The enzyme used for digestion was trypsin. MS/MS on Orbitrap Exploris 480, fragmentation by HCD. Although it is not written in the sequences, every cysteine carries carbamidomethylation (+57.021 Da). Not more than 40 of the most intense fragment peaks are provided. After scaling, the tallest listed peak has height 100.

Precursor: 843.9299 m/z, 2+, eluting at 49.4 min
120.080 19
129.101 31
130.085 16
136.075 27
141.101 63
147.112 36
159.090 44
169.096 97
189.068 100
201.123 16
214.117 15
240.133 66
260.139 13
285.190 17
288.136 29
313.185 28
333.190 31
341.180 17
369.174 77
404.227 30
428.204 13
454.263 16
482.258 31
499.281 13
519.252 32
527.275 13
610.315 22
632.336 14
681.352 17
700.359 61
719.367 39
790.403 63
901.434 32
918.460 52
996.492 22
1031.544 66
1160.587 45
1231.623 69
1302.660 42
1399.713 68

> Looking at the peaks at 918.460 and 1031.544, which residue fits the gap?
The separation is 113.084, consistent with leucine or isoleucine (L/I) at residue mass 113.084.

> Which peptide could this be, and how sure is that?
1) MGVPAAELQASIDAWK	near certain

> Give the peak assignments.
129.101 = y(1)-H2O; 130.085 = y(1)-NH3; 141.101 = internal PA-CO; 147.112 = y(1); 159.090 = W immonium; 169.096 = internal PA; 189.068 = b(2); 201.123 = internal SI; 240.133 = internal PAA; 260.139 = a(3); 288.136 = b(3); 313.185 = internal LQA; 333.190 = y(2); 369.174 = internal PAAE; 404.227 = y(3); 482.258 = internal PAAEL; 519.252 = y(4); 610.315 = internal PAAELQ; 632.336 = y(5); 700.359 = y(13)^2; 719.367 = y(6); 790.403 = y(7); 901.434 = y(8)-NH3; 918.460 = y(8); 1031.544 = y(9); 1160.587 = y(10); 1231.623 = y(11); 1302.660 = y(12); 1399.713 = y(13)

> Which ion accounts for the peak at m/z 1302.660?
Ion: y(12). m/z: 1302.660. Corresponds to the last 12 residues (AAELQASIDAWK), charge 1+.

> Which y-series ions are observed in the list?
y1, y2, y3, y4, y5, y6, y7, y8, y9, y10, y11, y12 and y13.